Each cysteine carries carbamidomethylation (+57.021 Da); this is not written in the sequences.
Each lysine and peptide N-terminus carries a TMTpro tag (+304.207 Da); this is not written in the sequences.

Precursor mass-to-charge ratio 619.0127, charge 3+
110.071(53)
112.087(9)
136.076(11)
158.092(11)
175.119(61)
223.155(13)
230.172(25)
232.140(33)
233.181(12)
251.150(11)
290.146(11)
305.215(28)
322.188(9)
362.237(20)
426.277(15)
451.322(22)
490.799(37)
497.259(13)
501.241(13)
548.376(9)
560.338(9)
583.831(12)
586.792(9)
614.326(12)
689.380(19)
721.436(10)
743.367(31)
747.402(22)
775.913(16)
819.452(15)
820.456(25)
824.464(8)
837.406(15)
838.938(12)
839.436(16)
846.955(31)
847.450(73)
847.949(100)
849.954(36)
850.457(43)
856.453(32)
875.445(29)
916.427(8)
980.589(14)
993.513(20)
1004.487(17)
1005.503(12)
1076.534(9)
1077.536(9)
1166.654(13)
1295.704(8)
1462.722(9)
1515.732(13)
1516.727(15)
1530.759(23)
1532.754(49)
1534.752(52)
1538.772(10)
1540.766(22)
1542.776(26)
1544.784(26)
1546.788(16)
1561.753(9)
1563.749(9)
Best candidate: GPTEADELMKR
Confidence: 99%
Calculated mass: 1854.0166 Da
Explained intensity: 30%
Cleavages seen: 6 of 10
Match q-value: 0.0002
From protein: Glucose-6-phosphate 1-dehydrogenase (G6PD, P11413)
Stretches of unproven order: P2-T3, A5-D6, L8-K10
Assignments:
110.071(53) [unassigned]
112.087(9) [imm(R-NH3)]
136.076(11) [unassigned]
158.092(11) [y1-NH3]
175.119(61) [y1]
223.155(13) [unassigned]
230.172(25) [unassigned]
232.140(33) [unassigned]
233.181(12) [unassigned]
251.150(11) [unassigned]
290.146(11) [unassigned]
305.215(28) [cleaved tag]
322.188(9) [unassigned]
362.237(20) [b1]
426.277(15) [y4^2]
451.322(22) [unassigned]
490.799(37) [y5^2]
497.259(13) [unassigned]
501.241(13) [unassigned]
548.376(9) [unassigned]
560.338(9) [b3]
583.831(12) [y7^2]
586.792(9) [unassigned]
614.326(12) [unassigned]
689.380(19) [b4]
721.436(10) [y3-NH3]
743.367(31) [unassigned]
747.402(22) [y10^2]
775.913(16) [unassigned]
819.452(15) [unassigned]
820.456(25) [unassigned]
824.464(8) [unassigned]
837.406(15) [unassigned]
838.938(12) [unassigned]
839.436(16) [unassigned]
846.955(31) [unassigned]
847.450(73) [a6]
847.949(100) [unassigned]
849.954(36) [unassigned]
850.457(43) [unassigned]
856.453(32) [unassigned]
875.445(29) [b6]
916.427(8) [unassigned]
980.589(14) [y5]
993.513(20) [unassigned]
1004.487(17) [b7]
1005.503(12) [unassigned]
1076.534(9) [unassigned]
1077.536(9) [unassigned]
1166.654(13) [y7]
1295.704(8) [y8]
1462.722(9) [unassigned]
1515.732(13) [unassigned]
1516.727(15) [unassigned]
1530.759(23) [unassigned]
1532.754(49) [unassigned]
1534.752(52) [unassigned]
1538.772(10) [unassigned]
1540.766(22) [unassigned]
1542.776(26) [unassigned]
1544.784(26) [unassigned]
1546.788(16) [unassigned]
1561.753(9) [unassigned]
1563.749(9) [unassigned]

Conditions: The sample comes from Homo sapiens. Sample conditions: material: cells. The peptides result from digestion with trypsin. Fragmentation = HCD.